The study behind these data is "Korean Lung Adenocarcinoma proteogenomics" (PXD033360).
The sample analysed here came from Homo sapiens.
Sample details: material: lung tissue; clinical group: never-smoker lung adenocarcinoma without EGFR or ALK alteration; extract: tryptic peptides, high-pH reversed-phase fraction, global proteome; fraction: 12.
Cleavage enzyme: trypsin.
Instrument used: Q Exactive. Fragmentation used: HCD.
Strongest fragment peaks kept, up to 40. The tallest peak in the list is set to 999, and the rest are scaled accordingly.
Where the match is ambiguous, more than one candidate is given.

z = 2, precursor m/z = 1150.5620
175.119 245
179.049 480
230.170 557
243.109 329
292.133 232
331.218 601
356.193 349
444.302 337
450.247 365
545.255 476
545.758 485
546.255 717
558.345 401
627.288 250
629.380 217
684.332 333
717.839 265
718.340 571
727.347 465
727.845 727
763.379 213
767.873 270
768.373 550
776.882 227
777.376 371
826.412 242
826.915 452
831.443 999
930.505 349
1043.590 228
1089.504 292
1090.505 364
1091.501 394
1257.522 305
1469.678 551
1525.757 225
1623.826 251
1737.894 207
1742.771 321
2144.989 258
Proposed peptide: [+229.1629]-TLNASDVLSAMEEMEFQR
Conf.: near certain
Mods: a TMT 6/10/11-plex tag on the N-terminus
Precursor mass error: +2.9 ppm
Bond coverage: 9 of 17
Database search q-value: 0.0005
From protein: DNA polymerase epsilon subunit 3 (POLE3, Q9NRF9)
Position in protein: 63-80
Species: Homo sapiens
Neutral mass: 2299.109 Da
Labelled peaks: 175.12 [y1], 450.25 [y3], 1257.52 [y10], 1469.68 [y12], 1742.77 [y15], 331.22 [b1], 444.30 [b2], 558.35 [b3], 629.38 [b4], 831.44 [b6], 930.51 [b7], 1043.59 [b8], 230.17 [intact tag]